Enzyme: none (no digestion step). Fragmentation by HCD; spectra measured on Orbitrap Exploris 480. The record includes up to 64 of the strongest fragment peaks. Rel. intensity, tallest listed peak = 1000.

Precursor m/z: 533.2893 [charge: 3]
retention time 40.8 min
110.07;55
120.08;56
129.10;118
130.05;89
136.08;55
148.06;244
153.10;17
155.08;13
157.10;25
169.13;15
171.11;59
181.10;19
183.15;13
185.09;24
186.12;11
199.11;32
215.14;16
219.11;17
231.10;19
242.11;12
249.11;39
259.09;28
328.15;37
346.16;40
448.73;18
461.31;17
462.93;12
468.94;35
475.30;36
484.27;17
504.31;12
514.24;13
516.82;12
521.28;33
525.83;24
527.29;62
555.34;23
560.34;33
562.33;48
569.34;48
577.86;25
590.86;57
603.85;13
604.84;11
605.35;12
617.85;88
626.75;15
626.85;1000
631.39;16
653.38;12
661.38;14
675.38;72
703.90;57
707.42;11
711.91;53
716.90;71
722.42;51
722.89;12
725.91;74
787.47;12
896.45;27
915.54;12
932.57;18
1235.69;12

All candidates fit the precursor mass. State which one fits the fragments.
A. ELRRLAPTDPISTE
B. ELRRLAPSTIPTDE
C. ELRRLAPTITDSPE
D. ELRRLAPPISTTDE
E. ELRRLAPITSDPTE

Answer: E, ELRRLAPITSDPTE. Per candidate, the matched b and y ions number 5 for A, 4 for B, 4 for C, 3 for D and 9 for E.

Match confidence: 0.98
Assignments: 626.85 [b(11)^2]; 148.06 [y(1)]; 130.05 [y(1)-H2O]; 617.85 [b(11)-H2O^2]; 725.91 [b(13)^2]; 675.38 [b(12)^2]; 716.90 [b(13)-H2O^2]; 527.29 [parent-H2O^3]; 171.11 [int. PT-CO]; 569.34 [b(10)^2]; 346.16 [y(3)]; 249.11 [y(2)]; 328.15 [y(3)-H2O]; 475.30 [b(8)^2]; 560.34 [b(10)-H2O^2]; 199.11 [int. PT]; 525.83 [b(9)^2]; 181.10 [int. PT-H2O]; 231.10 [y(2)-H2O]; 932.57 [b(8)-NH3]; 215.14 [a(2)]; 1235.69 [b(11)-NH3]; 516.82 [b(9)-H2O^2]